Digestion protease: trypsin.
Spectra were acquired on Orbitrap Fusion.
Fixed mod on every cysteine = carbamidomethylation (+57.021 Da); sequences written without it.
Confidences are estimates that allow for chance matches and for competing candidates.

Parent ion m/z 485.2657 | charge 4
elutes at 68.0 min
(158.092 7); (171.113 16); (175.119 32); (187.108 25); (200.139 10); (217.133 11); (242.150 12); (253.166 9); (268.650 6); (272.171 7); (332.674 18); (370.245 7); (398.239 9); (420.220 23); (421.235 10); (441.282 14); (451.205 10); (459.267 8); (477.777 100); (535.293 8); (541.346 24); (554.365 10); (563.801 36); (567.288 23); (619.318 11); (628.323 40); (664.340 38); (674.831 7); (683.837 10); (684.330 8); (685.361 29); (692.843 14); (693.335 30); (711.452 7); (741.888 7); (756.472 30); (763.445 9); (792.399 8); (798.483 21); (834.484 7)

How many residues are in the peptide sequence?
18 residues in total.

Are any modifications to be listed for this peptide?
Modifications to report: none.

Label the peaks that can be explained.
477.78 -> y8++, 628.32 -> y11++, 563.80 -> y10++, 175.12 -> y1, 685.36 -> y6, 171.11 -> IG internal, 441.28 -> b5, 692.84 -> y12++, 242.15 -> IGA internal, 619.32 -> y11-H2O++, 421.24 -> y7++, 554.37 -> b6, 683.84 -> y12-H2O++, 200.14 -> b2, 535.29 -> y9++, 684.33 -> y12-NH3++, 459.27 -> y4, 370.25 -> b4, 158.09 -> y1-NH3

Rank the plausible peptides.
AKIGALEEGDLRPENVAR 99%
Probable second peptide in the scan: AGGHQIEVPFTSGR (3+), giving 420.22 -> y4, 451.21 -> b5, 567.29 -> y5, 664.34 -> y6, 693.34 -> b7, 792.40 -> b8